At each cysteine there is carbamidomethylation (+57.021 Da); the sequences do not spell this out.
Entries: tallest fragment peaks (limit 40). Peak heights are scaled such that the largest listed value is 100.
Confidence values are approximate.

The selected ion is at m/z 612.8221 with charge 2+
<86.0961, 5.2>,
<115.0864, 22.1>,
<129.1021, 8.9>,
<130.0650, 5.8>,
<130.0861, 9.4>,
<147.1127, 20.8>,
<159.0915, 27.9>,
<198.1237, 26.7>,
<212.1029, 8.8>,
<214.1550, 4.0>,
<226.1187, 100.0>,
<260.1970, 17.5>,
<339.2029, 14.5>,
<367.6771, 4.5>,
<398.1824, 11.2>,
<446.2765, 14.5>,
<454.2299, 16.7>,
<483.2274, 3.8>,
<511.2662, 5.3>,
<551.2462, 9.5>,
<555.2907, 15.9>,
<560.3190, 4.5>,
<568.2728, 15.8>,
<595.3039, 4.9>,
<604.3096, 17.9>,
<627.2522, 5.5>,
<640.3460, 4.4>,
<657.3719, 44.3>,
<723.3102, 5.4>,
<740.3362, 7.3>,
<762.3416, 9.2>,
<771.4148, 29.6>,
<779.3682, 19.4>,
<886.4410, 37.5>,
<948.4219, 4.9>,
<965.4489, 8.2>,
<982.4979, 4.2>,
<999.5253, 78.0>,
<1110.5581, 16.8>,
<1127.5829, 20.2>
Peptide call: PQLDNPNWLK - 99%
Modifications: none | Formula: C56H85N15O16 | Calculated mass: 1223.6299 Da | Share of listed intensity explained: 91% | Bonds covered: 9 of 9 | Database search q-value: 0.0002 | Observed mass: 1223.630 Da
Fragment annotation:
* 147.1127 = y1+
* 260.1970 = y2+
* 446.2765 = y3+
* 560.3190 = y4+
* 657.3719 = y5+
* 771.4148 = y6+
* 886.4410 = y7+
* 999.5253 = y8+
* 1127.5829 = y9+
* 226.1187 = b2+
* 339.2029 = b3+
* 454.2299 = b4+
* 568.2728 = b5+
* 779.3682 = b7+
* 965.4489 = b8+
* 129.1021 = y1-H2O+
* 130.0861 = y1-NH3+
* 640.3460 = y5-NH3+
* 982.4979 = y8-NH3+
* 1110.5581 = y9-NH3+
* 555.2907 = y9-H2O++
* 551.2462 = b5-NH3+
* 762.3416 = b7-NH3+
* 948.4219 = b8-NH3+
* 198.1237 = a2+
* 604.3096 = precursor-NH3++
* 212.1029 = int NP
* 398.1824 = int PNW
* 511.2662 = int PNWL
* 86.0961 = imm(L/I)
* 159.0915 = imm(W)

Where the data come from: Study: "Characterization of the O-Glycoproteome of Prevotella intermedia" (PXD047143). The sample comes from Prevotella intermedia ATCC 25611 = DSM 20706. Conditions of this sample: strain: ATCC 25611. Digested with trypsin. For these measurements the instrument was Orbitrap Fusion Lumos.